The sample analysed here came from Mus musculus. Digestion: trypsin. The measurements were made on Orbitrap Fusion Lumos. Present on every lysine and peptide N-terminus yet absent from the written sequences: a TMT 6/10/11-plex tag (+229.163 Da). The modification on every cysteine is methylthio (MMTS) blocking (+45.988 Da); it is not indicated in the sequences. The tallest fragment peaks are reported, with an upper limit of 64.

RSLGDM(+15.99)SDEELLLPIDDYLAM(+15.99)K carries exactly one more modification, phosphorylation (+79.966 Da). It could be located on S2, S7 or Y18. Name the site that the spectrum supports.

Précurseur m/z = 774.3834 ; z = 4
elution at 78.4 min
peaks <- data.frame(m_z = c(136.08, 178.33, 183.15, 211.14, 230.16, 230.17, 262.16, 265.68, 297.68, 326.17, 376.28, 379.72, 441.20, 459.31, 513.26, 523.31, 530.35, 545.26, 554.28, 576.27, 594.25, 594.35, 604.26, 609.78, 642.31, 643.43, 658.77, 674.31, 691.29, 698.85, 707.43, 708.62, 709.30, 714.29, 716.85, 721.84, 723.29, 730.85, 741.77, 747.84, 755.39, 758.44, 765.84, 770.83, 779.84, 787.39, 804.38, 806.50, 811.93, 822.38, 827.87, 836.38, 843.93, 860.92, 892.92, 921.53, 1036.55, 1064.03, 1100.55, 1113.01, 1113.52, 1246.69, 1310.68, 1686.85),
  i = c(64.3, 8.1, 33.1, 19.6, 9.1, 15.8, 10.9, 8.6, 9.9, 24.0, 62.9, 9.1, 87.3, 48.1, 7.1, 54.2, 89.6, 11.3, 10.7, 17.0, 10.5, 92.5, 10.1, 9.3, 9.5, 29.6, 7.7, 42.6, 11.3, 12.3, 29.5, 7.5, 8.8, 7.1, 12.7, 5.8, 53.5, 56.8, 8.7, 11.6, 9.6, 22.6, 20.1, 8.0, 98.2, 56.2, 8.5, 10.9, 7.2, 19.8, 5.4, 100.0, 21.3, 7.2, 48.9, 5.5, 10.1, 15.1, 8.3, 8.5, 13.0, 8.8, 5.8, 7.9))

When tested against b5 2+ at 379.72 and b5 at 758.44, the placement at S7 holds and the placement at S2 does not. What is seen for b10 2+ at 723.29, b11 2+ at 779.84 and b12 2+ at 836.38 fits S7 and does not fit Y18. Answer: S7 (RSLGDM(+15.99)S(+79.97)DEELLLPIDDYLAM(+15.99)K).

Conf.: 99%
Interpreted peaks: 836.38: b12 2+; 779.84: b11 2+; 594.35: y3; 530.35: y3-CH4SO; 441.20: PIDD internal; 136.08: immonium Y; 376.28: y1; 730.85: b11-H3PO4 2+; 787.39: b12-H3PO4 2+; 523.31: y2; 723.29: b10 2+; 892.92: b13 2+; 459.31: y2-CH4SO; 674.31: b10-H3PO4 2+; 183.15: LP-CO internal; 643.43: y4-CH4SO; 707.43: y4; 326.17: PID internal; 758.44: b5; 843.93: b13-H3PO4 2+; 211.14: LP internal; 230.17: cleaved tag; 1064.03: b17-H3PO4 2+; 1113.52: b17 2+ isotope; 545.26: b8-H3PO4 2+; 262.16: y2 2+; 806.50: y5-CH4SO; 594.25: b8 2+; 604.26: PIDDY internal; 1036.55: y7-CH4SO; 297.68: y3 2+; 609.78: b9-H3PO4 2+; 230.16: y2-CH4SO 2+; 379.72: b5 2+; 1246.69: y9-CH4SO; 265.68: y3-CH4SO 2+; 1113.01: b17 2+; 1100.55: y7; 770.83: b11-H2O 2+; 1686.85: b13-H3PO4; 658.77: b9 2+; 714.29: b10-H2O 2+; 1310.68: y9; 921.53: y6-CH4SO; 827.87: b12-NH3 2+